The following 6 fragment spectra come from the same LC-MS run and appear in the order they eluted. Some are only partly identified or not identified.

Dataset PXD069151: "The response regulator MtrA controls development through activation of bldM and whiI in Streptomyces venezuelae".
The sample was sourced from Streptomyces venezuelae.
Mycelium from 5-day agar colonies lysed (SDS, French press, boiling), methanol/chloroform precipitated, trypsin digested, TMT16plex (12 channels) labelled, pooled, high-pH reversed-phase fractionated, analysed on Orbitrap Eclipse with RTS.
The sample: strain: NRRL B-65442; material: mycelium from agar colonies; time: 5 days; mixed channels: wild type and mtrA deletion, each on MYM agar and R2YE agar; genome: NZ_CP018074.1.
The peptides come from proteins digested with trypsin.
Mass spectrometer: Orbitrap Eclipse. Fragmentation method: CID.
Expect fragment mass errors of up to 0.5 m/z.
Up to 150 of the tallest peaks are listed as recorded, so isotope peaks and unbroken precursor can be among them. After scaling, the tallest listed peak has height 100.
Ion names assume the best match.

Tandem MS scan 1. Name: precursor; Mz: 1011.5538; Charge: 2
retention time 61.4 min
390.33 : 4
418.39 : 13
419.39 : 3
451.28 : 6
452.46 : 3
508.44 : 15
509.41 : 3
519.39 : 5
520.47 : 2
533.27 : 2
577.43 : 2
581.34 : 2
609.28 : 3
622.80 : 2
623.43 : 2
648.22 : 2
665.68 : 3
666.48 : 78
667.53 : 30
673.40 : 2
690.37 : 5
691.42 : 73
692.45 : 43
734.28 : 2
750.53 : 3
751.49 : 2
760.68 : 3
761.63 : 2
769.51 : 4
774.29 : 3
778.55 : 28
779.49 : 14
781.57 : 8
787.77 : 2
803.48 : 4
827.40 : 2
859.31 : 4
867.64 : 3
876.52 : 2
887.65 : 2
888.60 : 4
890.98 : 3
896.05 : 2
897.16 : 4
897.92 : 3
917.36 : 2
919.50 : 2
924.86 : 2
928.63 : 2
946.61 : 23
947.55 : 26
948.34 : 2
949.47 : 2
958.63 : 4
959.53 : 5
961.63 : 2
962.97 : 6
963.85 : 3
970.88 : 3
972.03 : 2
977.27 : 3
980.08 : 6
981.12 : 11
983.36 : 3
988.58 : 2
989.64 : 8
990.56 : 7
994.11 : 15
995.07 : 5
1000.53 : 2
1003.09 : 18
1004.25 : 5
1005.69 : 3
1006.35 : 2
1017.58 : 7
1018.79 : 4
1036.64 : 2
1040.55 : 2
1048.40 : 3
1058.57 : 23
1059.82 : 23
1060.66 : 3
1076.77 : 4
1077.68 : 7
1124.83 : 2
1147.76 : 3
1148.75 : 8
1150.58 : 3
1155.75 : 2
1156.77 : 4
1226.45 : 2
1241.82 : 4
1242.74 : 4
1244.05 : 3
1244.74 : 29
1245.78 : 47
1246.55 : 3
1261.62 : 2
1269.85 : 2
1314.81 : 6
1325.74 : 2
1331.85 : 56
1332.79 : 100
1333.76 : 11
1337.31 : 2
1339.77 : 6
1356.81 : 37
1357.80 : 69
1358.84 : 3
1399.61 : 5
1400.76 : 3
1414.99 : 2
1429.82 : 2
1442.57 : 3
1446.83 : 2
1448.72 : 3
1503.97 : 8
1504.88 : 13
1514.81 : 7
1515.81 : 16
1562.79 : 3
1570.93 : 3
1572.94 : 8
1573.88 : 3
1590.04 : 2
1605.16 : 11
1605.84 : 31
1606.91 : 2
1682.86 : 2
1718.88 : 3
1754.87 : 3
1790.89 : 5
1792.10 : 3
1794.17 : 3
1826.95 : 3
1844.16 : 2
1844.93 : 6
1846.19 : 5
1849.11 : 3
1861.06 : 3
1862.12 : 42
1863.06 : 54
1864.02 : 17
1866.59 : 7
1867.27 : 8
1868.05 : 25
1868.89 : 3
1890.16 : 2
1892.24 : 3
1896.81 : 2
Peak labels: 508.44 -> y2, 666.48 -> y4, 781.57 -> y5, 1005.69 -> y7, 1076.77 -> y8, 1147.76 -> y9, 1244.74 -> y10, 1331.85 -> y11, 418.39 -> b1, 519.39 -> b2, 691.42 -> b4, 778.55 -> b5, 946.61 -> b7, 1017.58 -> b8, 1241.82 -> b10, 1356.81 -> b11, 1514.81 -> b13, 988.58 -> y7-NH3, 1058.57 -> y8-H2O, 1314.81 -> y11-NH3, 1429.82 -> y12-NH3, 928.63 -> b7-H2O, 390.33 -> a1, 750.53 -> a5, 989.64 -> a8, 419.39 -> b1 M+1, 509.41 -> y2 M+1, 520.47 -> b2 M+1, 667.53 -> y4 M+1, 692.45 -> b4 M+1, 779.49 -> b5 M+1
Proposed peptide: [TMTpro]-LTGDSPAAE[Dehydrated]IDGTGK[TMTpro] 55%; alternatively [TMTpro]-LTGDSPAAE[Dehydrated]LDGTGK[TMTpro] 30%; alternatively something unlisted 15%
The sequence fits with Ile and with Leu.
Measured neutral mass: 2021.093 Da

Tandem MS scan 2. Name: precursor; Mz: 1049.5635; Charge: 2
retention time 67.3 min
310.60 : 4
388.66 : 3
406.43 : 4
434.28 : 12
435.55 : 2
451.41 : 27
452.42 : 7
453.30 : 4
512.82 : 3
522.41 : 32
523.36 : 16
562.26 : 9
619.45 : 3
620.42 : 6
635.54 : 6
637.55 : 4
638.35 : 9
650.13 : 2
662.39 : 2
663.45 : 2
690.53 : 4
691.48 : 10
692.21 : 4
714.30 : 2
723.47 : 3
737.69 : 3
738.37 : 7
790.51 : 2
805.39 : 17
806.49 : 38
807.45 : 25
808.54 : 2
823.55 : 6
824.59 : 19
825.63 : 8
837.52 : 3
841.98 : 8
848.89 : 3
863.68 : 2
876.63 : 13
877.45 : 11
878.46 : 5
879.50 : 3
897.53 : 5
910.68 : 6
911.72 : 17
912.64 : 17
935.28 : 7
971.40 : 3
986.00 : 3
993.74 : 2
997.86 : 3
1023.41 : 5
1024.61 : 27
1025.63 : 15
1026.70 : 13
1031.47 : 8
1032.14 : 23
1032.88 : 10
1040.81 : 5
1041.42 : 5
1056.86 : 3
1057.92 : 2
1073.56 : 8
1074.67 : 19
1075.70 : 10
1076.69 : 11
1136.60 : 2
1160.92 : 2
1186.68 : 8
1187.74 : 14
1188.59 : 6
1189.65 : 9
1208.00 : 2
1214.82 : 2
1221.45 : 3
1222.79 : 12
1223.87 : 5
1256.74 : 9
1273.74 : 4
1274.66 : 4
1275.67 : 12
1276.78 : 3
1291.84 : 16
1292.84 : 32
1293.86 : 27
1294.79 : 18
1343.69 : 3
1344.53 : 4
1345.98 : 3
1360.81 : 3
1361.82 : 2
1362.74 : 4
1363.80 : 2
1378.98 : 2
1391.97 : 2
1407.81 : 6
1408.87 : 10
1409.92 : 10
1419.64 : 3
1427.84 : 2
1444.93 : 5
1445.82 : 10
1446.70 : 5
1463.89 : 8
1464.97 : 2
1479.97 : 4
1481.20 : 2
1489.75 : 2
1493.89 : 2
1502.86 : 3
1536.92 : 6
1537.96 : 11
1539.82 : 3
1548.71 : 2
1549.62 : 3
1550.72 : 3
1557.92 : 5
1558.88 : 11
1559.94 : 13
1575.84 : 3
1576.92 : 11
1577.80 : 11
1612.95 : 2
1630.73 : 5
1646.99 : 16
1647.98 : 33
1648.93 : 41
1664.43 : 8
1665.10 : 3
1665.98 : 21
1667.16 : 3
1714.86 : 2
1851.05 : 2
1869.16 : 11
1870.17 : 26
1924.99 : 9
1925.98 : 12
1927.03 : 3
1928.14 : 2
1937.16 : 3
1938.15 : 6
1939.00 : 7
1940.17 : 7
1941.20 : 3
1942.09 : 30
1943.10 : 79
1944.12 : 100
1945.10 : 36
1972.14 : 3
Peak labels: 451.41 -> y1, 522.41 -> y2, 635.54 -> y3, 910.68 -> y6, 1291.84 -> y9, 434.28 -> b1, 620.42 -> b3, 691.48 -> b4, 806.49 -> b5, 1024.61 -> b7, 1187.74 -> b8, 1575.84 -> b12, 1273.74 -> y9-H2O, 1256.74 -> b9-H2O, 1343.69 -> b10-H2O, 1445.82 -> b11-NH3, 1557.92 -> b12-H2O, 1558.88 -> b12-NH3, 406.43 -> a1, 663.45 -> a4, 1646.99 -> b13 or y13-NH3, 452.42 -> y1 M+1, 807.45 -> b5 M+1, 1025.63 -> b7 M+1, 1188.59 -> b8 M+1, 1446.70 -> b11-NH3 M+1, 1559.94 -> b12-NH3 M+1
Proposed peptide: [TMTpro]-EQ[Deamidated]GADAFYSSTLAK[TMTpro] as its M+1 isotope 70%; alternatively [TMTpro]-EQGADAFYSSTLAK[TMTpro] as its M+2 isotope 15%
Either deamidation, or the instrument picked a heavier isotope.
Measured neutral mass: 2097.112 Da (M+1 peak)

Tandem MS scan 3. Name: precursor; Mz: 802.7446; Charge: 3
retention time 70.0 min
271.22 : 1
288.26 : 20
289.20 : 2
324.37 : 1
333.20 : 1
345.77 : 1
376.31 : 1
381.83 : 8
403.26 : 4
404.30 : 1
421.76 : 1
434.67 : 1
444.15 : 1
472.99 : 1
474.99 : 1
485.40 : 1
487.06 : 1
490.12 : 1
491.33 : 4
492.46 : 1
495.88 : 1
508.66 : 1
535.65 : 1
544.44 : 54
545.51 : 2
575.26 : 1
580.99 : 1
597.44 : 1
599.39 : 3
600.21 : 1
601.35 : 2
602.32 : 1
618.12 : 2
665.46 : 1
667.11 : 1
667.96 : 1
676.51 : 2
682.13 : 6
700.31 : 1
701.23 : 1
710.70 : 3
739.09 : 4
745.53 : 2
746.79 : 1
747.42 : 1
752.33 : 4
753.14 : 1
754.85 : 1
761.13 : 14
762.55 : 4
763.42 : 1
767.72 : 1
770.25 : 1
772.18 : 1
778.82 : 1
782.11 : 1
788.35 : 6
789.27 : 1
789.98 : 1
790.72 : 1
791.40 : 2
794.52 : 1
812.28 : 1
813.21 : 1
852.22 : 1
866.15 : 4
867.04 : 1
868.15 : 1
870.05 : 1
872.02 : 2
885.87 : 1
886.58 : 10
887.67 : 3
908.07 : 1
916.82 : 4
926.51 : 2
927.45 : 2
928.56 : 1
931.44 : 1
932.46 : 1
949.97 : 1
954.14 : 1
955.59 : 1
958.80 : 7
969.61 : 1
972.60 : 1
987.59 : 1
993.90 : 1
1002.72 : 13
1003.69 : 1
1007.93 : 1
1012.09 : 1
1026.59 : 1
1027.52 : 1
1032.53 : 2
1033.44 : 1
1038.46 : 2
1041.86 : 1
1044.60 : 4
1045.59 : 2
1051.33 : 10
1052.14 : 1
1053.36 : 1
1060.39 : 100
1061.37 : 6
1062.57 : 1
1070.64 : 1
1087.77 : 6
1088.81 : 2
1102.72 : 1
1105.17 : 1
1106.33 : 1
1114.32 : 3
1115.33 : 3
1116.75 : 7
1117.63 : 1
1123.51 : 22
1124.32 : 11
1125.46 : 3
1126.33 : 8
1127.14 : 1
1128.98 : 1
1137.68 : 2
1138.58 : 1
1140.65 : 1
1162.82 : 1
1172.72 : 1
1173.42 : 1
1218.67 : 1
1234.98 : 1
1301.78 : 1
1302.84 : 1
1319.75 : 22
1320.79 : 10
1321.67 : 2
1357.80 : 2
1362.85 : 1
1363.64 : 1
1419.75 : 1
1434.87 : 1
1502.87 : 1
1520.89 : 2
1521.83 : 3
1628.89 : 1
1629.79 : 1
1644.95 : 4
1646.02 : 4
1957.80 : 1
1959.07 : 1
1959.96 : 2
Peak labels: none made
Proposed peptide: no reliable match
Measured neutral mass: 2405.212 Da

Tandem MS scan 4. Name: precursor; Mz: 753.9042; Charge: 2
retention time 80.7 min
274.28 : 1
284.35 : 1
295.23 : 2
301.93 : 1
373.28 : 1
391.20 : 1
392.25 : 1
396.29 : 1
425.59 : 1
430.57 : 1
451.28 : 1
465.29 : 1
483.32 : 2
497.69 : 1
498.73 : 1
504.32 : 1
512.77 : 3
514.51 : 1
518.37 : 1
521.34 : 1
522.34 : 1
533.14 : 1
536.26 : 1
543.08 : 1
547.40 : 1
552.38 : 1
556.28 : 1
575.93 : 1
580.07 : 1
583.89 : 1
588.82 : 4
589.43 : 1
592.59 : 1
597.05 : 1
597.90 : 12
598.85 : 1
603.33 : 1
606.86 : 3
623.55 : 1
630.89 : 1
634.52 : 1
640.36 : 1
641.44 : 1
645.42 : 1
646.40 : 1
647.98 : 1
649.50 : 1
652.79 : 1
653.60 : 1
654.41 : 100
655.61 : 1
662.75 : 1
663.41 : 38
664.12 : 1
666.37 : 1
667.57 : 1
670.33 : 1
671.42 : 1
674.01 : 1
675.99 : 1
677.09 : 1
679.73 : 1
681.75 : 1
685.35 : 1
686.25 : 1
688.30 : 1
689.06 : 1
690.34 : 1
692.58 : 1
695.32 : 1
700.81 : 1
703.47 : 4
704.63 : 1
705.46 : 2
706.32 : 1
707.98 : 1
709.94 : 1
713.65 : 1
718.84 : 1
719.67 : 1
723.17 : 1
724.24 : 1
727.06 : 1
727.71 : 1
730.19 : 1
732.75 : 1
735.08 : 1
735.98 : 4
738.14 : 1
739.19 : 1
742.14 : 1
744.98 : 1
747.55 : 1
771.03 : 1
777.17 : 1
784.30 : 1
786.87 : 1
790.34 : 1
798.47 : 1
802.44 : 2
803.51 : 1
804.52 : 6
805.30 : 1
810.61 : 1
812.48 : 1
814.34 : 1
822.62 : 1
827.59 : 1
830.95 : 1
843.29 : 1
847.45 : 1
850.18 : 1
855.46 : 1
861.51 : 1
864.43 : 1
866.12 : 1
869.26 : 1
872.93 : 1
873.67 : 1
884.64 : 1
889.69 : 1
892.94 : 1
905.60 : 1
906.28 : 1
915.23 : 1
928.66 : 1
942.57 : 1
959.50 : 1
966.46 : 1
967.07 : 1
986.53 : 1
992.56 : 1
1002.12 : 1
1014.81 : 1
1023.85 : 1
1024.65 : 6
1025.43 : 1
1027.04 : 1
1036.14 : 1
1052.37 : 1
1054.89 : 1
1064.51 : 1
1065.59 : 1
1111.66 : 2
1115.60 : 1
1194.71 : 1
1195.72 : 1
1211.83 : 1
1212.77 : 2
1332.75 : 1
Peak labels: 483.32 -> y4, 703.47 -> y6, 705.46 -> b4, 804.52 -> b5, 1024.65 -> b7, 704.63 -> y6 M+1, 706.32 -> b4 M+1
Proposed peptide: [TMTpro]-SELAVGYSTLY 90%
Formula: C63[13C]7H108N12[15N]2O22 | Calculated monoisotopic mass: 1505.7938 Da | Measured neutral mass: 1505.794 Da

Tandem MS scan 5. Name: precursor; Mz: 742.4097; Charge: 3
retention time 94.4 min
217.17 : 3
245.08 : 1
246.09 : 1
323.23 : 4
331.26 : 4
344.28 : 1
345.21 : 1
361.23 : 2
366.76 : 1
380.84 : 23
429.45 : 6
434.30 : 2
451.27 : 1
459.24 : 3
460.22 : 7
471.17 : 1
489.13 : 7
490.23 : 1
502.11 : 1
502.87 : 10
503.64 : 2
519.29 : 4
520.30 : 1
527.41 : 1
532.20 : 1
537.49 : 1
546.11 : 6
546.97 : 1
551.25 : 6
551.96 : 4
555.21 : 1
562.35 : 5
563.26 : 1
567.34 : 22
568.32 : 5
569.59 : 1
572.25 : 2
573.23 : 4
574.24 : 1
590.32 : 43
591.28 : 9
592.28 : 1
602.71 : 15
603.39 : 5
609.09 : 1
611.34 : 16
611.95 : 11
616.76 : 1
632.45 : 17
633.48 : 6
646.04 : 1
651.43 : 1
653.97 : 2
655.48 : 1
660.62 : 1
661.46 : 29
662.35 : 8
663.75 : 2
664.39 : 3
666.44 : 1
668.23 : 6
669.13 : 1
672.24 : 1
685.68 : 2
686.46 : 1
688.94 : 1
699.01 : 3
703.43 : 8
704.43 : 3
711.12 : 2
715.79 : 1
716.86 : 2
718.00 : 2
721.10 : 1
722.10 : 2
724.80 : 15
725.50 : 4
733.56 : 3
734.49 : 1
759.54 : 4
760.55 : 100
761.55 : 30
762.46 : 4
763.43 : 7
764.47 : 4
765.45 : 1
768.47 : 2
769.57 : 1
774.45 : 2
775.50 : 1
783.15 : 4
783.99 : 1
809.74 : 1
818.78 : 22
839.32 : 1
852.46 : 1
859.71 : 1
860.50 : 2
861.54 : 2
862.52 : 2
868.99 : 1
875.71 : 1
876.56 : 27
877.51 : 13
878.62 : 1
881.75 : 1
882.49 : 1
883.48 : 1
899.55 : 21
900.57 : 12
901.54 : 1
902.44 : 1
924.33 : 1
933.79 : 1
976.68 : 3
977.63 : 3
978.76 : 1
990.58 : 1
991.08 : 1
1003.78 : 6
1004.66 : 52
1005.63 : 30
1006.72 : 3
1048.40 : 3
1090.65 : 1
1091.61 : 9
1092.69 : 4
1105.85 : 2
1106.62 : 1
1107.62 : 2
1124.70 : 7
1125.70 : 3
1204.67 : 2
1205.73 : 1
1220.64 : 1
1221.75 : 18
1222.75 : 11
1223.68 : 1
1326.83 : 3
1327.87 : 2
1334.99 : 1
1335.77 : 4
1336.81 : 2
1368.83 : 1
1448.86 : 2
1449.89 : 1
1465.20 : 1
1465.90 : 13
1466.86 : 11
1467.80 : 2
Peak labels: 361.23 -> y3, 590.32 -> y5, 703.43 -> y6, 899.55 -> y8, 1124.70 -> y10, 1221.75 -> y11, 1465.90 -> y13, 562.35 -> b2, 661.46 -> b3, 760.55 -> b4, 380.84 -> b4²⁺, 1004.66 -> b6, 502.87 -> b6²⁺, 1326.83 -> b9, 818.78 -> b12²⁺, 572.25 -> y5-H2O, 1204.67 -> y11-NH3, 976.68 -> a6, 563.26 -> b2 M+1, 591.28 -> y5 M+1, 662.35 -> b3 M+1, 704.43 -> y6 M+1, 761.55 -> b4 M+1, 900.57 -> y8 M+1, 1005.63 -> b6 M+1, 1125.70 -> y10 M+1, 1205.73 -> y11-NH3 M+1, 1222.75 -> y11 M+1, 1327.87 -> b9 M+1, 1466.86 -> y13 M+1
Proposed peptide: [TMTpro]-EQVVPFPPQPVITQDNL 99%
Formula: C96[13C]7H162N22[15N]2O30 | Calculated monoisotopic mass: 2224.2064 Da | Measured neutral mass: 2224.207 Da

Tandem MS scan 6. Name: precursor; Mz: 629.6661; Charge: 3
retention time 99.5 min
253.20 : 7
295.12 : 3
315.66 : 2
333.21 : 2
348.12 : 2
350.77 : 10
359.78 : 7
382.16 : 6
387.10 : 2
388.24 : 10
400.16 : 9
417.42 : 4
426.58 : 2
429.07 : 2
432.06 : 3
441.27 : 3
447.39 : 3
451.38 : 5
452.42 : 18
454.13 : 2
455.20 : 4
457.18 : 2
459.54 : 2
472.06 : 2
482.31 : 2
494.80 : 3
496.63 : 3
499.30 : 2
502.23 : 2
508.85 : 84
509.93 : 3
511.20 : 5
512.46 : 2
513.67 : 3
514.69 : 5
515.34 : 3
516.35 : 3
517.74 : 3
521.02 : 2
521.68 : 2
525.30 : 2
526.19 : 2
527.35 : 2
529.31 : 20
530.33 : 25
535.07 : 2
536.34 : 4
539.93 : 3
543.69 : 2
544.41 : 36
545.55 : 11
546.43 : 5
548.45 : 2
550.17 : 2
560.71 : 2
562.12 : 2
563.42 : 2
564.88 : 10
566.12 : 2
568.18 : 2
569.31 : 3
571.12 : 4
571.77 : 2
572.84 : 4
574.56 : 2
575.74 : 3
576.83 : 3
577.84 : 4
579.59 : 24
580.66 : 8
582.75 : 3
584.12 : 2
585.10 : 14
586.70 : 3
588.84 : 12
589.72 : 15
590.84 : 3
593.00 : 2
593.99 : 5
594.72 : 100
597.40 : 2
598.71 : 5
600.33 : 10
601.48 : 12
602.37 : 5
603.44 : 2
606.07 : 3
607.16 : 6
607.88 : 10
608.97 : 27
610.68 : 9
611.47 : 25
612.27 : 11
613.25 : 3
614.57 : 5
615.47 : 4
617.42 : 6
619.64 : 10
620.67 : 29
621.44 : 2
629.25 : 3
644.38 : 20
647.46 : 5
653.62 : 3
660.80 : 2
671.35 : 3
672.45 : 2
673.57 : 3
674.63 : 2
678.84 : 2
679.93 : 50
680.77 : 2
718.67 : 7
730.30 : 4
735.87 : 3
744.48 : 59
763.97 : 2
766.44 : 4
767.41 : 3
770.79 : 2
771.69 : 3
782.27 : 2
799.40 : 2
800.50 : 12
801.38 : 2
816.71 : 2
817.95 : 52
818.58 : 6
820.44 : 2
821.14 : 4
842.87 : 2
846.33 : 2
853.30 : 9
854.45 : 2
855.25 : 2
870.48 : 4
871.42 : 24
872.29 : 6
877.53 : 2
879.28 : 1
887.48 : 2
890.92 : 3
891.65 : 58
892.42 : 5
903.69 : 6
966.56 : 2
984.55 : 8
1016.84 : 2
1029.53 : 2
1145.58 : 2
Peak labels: 253.20 -> y2, 400.16 -> y3, 529.31 -> y4, 600.33 -> y5, 671.35 -> y6, 800.50 -> y7, 871.42 -> y8, 984.55 -> y9, 447.39 -> b2, 647.46 -> b4, 903.69 -> b7, 452.42 -> b7²⁺, 508.85 -> b8²⁺, 544.41 -> b9²⁺, 608.97 -> b10²⁺, 644.38 -> b11²⁺, 679.93 -> b12²⁺, 744.48 -> b13²⁺, 817.95 -> b14²⁺, 891.65 -> b15²⁺, 672.45 -> y6 M+1, 801.38 -> y7 M+1, 872.29 -> y8 M+1
Proposed peptide: [TMTpro]-AAVTAGQIAEAAEFFS 90%
Formula: C79[13C]7H132N18[15N]2O27 | Calculated monoisotopic mass: 1885.9746 Da | Measured neutral mass: 1885.976 Da